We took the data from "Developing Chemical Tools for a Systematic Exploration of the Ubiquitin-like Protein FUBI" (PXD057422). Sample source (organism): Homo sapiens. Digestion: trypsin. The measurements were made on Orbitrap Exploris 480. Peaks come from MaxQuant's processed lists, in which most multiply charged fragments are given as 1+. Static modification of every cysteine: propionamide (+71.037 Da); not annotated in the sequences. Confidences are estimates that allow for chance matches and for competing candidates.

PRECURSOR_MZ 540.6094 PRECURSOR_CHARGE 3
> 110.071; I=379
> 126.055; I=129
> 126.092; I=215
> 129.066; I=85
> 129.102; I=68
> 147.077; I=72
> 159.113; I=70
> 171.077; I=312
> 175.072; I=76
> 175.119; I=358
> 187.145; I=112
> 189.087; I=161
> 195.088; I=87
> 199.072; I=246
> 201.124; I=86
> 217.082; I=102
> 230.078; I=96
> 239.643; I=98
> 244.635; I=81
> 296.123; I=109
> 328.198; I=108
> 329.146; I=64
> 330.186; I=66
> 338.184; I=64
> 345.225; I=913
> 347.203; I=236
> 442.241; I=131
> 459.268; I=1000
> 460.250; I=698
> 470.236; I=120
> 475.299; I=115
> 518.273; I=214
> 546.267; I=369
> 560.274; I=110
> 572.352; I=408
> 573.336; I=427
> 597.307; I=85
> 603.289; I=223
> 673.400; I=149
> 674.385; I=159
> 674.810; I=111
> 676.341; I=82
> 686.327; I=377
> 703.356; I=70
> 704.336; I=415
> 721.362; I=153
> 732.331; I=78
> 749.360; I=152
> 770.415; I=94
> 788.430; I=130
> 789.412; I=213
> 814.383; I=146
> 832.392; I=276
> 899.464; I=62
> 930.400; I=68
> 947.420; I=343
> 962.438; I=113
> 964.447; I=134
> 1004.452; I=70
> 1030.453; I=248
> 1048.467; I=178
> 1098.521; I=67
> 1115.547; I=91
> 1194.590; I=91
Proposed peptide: unidentified
Measured neutral mass: 1618.806 Da